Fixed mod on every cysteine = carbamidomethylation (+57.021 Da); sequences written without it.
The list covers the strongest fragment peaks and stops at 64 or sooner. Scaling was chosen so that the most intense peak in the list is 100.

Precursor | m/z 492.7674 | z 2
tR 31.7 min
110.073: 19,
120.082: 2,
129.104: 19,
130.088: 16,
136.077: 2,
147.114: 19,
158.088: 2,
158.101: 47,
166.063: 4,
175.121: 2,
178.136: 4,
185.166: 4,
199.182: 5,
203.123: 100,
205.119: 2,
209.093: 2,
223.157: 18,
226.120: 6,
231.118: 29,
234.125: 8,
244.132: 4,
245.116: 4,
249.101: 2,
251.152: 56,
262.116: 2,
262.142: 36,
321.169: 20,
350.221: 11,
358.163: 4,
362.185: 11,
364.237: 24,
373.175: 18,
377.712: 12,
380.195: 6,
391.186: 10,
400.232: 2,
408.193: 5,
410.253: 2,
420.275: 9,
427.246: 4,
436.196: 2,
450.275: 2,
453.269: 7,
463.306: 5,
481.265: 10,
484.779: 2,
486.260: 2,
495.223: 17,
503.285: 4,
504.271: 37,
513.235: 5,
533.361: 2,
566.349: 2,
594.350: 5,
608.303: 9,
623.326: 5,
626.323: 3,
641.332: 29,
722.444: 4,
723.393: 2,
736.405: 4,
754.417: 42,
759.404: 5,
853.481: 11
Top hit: MVLHIQ[Deamidated]DK (99%)
Modifications: deamidation on Q6; Molecular formula: C43H73N11O13S; Intensity explained: 79%; From protein: tRNA wybutosine-synthesizing protein 5 (TYW5, A2RUC4)
Assigned peaks: H immonium (110.073), y1-H2O (129.104), y1-NH3 (130.088), y1 (147.114), a2 (203.123), int LH-CO (223.157), b2 (231.118), y2-H2O (244.132), y2-NH3 (245.116), int LH (251.152), y2 (262.142), y5²⁺ (321.169), int VLH (350.221), int IQ[Deamidated]D (358.163), int LHI (364.237), y3-H2O (373.175), y6²⁺ (377.712), int HIQ[Deamidated] (380.195), y3 (391.186), y7²⁺ (427.246), a4 (453.269), int VLHI (463.306), b4 (481.265), y4-H2O (486.260), int HIQ[Deamidated]D (495.223), y4 (504.271), b5 (594.350), y5-H2O (623.326), y5 (641.332), b6 (723.393), y6-H2O (736.405), y6 (754.417), y7 (853.481)

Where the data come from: Biological source: Homo sapiens. The digest was prepared with trypsin. Fragmentation mode: HCD.